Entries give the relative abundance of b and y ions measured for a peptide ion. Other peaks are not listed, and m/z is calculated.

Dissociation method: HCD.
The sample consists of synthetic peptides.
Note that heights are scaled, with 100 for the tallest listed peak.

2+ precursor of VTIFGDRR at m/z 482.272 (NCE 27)
175.119  28 y1
201.123  25 b2
252.138  1 y4^2+
314.207  7 b3
325.672  10 y5^2+
331.220  100 y2
382.214  29 y6^2+
432.738  32 y7^2+
446.247  2 y3
461.276  7 b4
503.268  10 y4
633.324  52 b6
650.337  18 y5
763.421  9 y6
789.425  9 b7
864.469  2 y7

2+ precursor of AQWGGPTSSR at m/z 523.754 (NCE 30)
175.119  6 y1
200.103  51 b2
349.183  4 y3
386.182  5 b3
424.206  13 y8^2+
443.204  4 b4
547.283  10 y5
604.305  17 y6
661.326  57 y7
847.406  100 y8

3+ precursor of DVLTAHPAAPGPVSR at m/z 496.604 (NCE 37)
175.119  5 y1
215.103  17 b2
229.640  3 y4^2+
258.150  1 y5^2+
262.151  3 y2
306.677  5 y6^2+
328.187  1 b3
342.195  1 y7^2+
361.219  2 y3
426.240  5 y9^2+
429.234  1 b4
458.272  9 y4
494.770  5 y10^2+
515.294  13 y5
530.288  1 y11^2+
580.812  2 y12^2+
612.346  28 y6
637.354  5 y13^2+
683.383  10 y7
754.421  11 y8
805.420  1 b8
851.473  100 y9
876.457  1 b9
988.532  2 y10
1059.569  1 y11